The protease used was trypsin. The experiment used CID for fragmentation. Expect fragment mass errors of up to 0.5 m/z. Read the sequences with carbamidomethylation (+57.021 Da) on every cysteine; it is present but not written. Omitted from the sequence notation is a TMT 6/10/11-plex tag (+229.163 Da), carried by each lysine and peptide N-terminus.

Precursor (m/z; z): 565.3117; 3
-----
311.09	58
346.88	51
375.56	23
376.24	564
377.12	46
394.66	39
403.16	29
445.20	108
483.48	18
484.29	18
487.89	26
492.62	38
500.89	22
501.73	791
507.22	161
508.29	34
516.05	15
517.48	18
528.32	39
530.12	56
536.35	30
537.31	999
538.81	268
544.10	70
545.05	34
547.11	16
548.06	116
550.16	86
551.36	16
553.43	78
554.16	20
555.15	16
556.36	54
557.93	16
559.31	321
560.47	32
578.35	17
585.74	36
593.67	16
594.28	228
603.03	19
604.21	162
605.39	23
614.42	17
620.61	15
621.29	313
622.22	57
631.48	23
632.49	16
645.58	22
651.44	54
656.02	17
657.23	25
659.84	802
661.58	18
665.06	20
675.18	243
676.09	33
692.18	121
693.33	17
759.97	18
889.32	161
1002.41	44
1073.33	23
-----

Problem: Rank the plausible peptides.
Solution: NSLSEEIANMK, 0.99

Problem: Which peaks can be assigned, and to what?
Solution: y(3)++ = 311.09, y(1) = 376.24, y(1) iso1 = 377.12, b(6)++ = 445.20, b(7)-H2O++ = 492.62, b(7)++ = 501.73, y(2) = 507.22, y(2) iso1 = 508.29, b(8)-H2O++ = 528.32, b(8)++ = 537.31, b(3) = 544.10, b(3) iso1 = 545.05, precursor-H2O+++ = 559.31, b(9)++ = 594.28, y(3)-NH3 = 604.21, y(3)-NH3 iso1 = 605.39, y(3) = 621.29, y(3) iso1 = 622.22, b(10)++ = 659.84, y(4)-NH3 = 675.18, y(4)-NH3 iso1 = 676.09, y(4) = 692.18, y(4) iso1 = 693.33, b(6) = 889.32, b(7) = 1002.41, b(8) = 1073.33